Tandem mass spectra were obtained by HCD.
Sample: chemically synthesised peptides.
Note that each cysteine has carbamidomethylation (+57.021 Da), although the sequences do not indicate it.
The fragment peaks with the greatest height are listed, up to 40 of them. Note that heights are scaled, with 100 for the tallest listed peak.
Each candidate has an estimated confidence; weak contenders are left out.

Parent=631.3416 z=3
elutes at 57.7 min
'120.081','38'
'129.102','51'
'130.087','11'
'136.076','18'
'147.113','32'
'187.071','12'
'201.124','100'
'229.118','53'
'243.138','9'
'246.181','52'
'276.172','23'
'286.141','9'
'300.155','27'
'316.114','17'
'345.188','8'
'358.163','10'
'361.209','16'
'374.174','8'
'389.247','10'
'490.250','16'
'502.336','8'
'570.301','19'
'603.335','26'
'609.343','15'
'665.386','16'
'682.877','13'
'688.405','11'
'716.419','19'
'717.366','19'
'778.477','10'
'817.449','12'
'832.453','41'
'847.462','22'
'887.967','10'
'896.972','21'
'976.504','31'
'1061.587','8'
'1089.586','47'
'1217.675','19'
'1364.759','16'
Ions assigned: y1 147.113, y2 246.181, y3 361.209, y4 490.250, y5 603.335, y6 716.419, y7 847.462, y8 976.504, y9 1089.586, y10 1217.675, y10(2+) 609.343, y11 1364.759, y11(2+) 682.877, y14(2+) 832.453, y15(2+) 896.972, b2 229.118, b3 286.141, y1-H2O 129.102, y1-NH3 130.087, y15-H2O(2+) 887.967, a2 201.124, EG internal 187.071, FK internal 276.172, GEI internal 300.155, EGE internal 316.114, LED internal 358.163, LEM internal 374.174, IFKL internal 502.336, F immonium 120.081
Candidate peptides:
#1 VEGEIFKLEMLLEDVK, firm, 99%
PTMs: none
Theoretical neutral mass: 1891.0013 Da
Precursor error: +0.9 ppm
Intensity explained: 85%
Bond coverage: 14 of 15
Observed mass: 1891.003 Da
Residues whose order the peaks leave open: E4-I5